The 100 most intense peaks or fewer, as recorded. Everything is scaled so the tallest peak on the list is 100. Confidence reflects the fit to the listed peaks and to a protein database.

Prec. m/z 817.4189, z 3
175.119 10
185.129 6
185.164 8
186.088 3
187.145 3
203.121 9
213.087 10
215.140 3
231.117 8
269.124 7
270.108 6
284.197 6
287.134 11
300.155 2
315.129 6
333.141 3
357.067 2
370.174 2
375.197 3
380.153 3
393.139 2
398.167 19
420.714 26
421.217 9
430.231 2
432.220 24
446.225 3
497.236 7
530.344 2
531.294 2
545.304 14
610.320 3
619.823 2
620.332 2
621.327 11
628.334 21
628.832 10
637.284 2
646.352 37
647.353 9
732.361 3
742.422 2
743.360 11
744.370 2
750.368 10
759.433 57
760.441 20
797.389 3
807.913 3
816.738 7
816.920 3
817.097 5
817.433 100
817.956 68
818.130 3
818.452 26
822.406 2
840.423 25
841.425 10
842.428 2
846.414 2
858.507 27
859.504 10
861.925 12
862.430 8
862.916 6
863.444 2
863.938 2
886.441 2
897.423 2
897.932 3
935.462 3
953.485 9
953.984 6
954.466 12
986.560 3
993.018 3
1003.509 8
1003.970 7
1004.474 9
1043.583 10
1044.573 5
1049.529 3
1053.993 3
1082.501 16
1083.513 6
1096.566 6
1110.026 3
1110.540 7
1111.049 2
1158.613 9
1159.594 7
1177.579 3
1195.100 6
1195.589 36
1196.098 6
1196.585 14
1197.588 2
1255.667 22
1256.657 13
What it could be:
- TSSSVEKSFELPDGQVITIGAER: very strong, 99%
Molecular formula: C105H172N28O39
Bonds covered: 12 of 22
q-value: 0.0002
Stretches of unproven order: T1-E10, A21-E22
Annotation: 175.119 y1, 186.088 internal GQ, 187.145 internal IT-CO, 213.087 internal PD, 215.140 internal IT, 270.108 internal PDG, 287.134 y2-NH3, 375.197 y3, 398.167 internal PDGQ, 432.220 y4, 497.236 internal PDGQV, 545.304 y5, 610.320 internal PDGQVI, 619.823 y12-NH3^2, 628.334 y12^2, 628.832 y12^2+i, 646.352 y6, 647.353 y6+i, 742.422 y7-NH3, 759.433 y7, 760.441 y7+i, 846.414 b16^2, 858.507 y8, 859.504 y8+i, 935.462 b9-H2O, 953.485 b18^2, 953.984 b18^2+i, 986.560 y9, 1043.583 y10, 1082.501 b10, 1083.513 b10+i, 1158.613 y11, 1177.579 b11-H2O, 1195.589 b11, 1196.585 b11+i, 1197.588 b11+2i, 1255.667 y12

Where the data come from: Digestion was done with trypsin. MS used: Q Exactive HF.